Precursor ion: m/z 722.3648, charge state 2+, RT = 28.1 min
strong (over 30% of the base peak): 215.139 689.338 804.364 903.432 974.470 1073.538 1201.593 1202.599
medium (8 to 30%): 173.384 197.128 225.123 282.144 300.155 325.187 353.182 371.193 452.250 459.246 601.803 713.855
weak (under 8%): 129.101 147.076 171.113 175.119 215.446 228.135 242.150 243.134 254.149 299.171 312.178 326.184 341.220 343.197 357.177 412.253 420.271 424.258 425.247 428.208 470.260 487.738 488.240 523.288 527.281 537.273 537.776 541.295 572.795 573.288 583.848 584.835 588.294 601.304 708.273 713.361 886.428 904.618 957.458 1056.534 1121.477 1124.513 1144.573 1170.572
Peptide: EIGAVAVDTEFHR
Assignment confidence: confident
Alternatives: n/a
PTMs: none
Calculated mass: 1442.7154 Da
Bond coverage: 11 of 12
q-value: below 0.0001
Source protein: Ribonuclease D (rnd, A0A0D8FRB8)
Protein positions: 61-73
Taxon: Ferrimicrobium acidiphilum
Observed mass: 1442.715 Da
Order not fixed by the main ion series: E1-I2
Ions assigned:
- int. IG, 171.113
- y1+, 175.119
- a2+, 215.139
- b2-H2O+, 225.123
- int. GAV, 228.135
- int. IGA, 242.150
- b2+, 243.134
- b3-H2O+, 282.144
- int. GAVA, 299.171
- b3+, 300.155
- y2+, 312.178
- int. IGAV, 341.220
- a4+, 343.197
- b4-H2O+, 353.182
- b4+, 371.193
- b5-H2O+, 452.250
- y3+, 459.246
- b5+, 470.260
- y8++, 487.738
- b6-H2O+, 523.288
- y9++, 537.273
- y9++ isotope, 537.776
- b6+, 541.295
- y10++, 572.795
- y4+, 588.294
- y11++, 601.304
- y11++ isotope, 601.803
- y5+, 689.338
- precursor-H2O++, 713.361
- precursor-NH3++, 713.855
- y6+, 804.364
- y7+, 903.432
- y8+, 974.470
- y9+, 1073.538
- y10+, 1144.573
- y11+, 1201.593
- y11+ isotope, 1202.599

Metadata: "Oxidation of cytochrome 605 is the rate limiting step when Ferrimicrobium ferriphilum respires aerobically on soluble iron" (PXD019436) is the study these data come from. The origin of the sample is Ferrimicrobium acidiphilum DSM 19497. Conditions of this sample: strain: DSM 19497; material: cells. Protein digestion was performed with trypsin. How were the spectra acquired? On Orbitrap Fusion, using HCD.